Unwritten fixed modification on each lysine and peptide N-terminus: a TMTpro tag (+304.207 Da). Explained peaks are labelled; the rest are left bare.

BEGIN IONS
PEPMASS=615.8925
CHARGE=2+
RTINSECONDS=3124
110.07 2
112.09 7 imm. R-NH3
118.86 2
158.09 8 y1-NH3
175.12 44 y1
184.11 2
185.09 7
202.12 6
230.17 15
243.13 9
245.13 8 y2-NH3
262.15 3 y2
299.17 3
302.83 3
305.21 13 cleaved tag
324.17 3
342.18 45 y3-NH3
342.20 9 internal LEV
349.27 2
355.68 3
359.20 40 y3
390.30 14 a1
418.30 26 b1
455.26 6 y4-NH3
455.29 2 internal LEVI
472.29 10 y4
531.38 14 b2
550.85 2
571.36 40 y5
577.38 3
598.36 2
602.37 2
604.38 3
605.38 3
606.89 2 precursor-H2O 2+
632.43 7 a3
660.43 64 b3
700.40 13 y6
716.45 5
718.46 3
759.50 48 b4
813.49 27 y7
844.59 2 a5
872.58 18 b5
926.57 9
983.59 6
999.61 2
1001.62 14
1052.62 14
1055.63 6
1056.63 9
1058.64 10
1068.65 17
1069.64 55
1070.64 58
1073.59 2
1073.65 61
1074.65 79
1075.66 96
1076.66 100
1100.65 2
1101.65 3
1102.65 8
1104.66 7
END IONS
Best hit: LLEVIPSR - 99%
Monoisotopic mass: 1229.7668 Da; Precursor mass error: +3.0 ppm; Cleavages seen: 7 of 7; Protein match: Peroxisomal bifunctional enzyme (Ehhadh, Q9DBM2); Protein positions: 437-444; Stretches of unproven order: none

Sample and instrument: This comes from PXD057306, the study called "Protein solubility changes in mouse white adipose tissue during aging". Sample: Mus musculus. The study examines how protein solubility (the insoluble proteome) changes in mouse white adipose tissue with aging. Soluble and insoluble tissue fractions were labeled with 18-plex TMT, pooled into one mix, and analyzed as a series of basic pH reverse phase fractions. Recorded for this sample: run type: fraction series; material: white adipose tissue; fraction: basic pH reverse phase fraction 40. enzyme=trypsin. Instrument used: Q Exactive HF. Fragmentation used: HCD.